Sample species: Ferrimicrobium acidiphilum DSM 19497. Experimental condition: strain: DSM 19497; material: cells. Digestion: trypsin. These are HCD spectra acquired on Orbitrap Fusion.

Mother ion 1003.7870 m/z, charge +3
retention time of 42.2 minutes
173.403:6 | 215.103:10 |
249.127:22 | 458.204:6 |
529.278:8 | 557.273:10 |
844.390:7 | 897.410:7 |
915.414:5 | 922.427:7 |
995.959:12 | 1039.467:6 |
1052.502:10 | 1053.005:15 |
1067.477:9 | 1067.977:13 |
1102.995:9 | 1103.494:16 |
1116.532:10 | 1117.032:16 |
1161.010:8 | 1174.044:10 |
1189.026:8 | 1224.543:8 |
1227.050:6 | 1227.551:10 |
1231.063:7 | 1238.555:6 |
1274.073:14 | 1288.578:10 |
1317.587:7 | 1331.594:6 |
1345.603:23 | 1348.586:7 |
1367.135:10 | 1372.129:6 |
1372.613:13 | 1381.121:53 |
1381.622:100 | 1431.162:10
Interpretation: VDVGWSEAPEAHHWELFLQDNDGGAVM (99%)
Modifications: none; Chemical formula: C134H189N35O43S; Error: -0.2 ppm; Intensity explained: 70%; Bond coverage: 12 of 26; Source protein: Uncharacterized protein (FEAC_01460, A0A0D8FYK0); Protein's organism: Ferrimicrobium acidiphilum; Observed mass: 3008.339 Da; Cleavage: one end was not made by the enzyme; Order taken from the database: V1-D2, V3-W5, S6-A8, P9-L16, V26-M27
Fragment annotation:
173.403:6 "?" | 215.103:10 "b2" |
249.127:22 "y2" | 458.204:6 "int DVGW" |
529.278:8 "a5" | 557.273:10 "b5" |
844.390:7 "b8" | 897.410:7 "?" |
915.414:5 "?" | 922.427:7 "b16++" |
995.959:12 "b17++" | 1039.467:6 "?" |
1052.502:10 "b18++" | 1053.005:15 "b18++ iso1" |
1067.477:9 "?" | 1067.977:13 "?" |
1102.995:9 "?" | 1103.494:16 "?" |
1116.532:10 "b19++" | 1117.032:16 "b19++ iso1" |
1161.010:8 "?" | 1174.044:10 "b20++" |
1189.026:8 "?" | 1224.543:8 "?" |
1227.050:6 "y22++" | 1227.551:10 "y22++ iso1" |
1231.063:7 "b21++" | 1238.555:6 "?" |
1274.073:14 "?" | 1288.578:10 "b22++" |
1317.587:7 "?" | 1331.594:6 "?" |
1345.603:23 "b24++" | 1348.586:7 "?" |
1367.135:10 "?" | 1372.129:6 "?" |
1372.613:13 "b25-NH3++" | 1381.121:53 "b25++" |
1381.622:100 "b25++ iso1" | 1431.162:10 "?"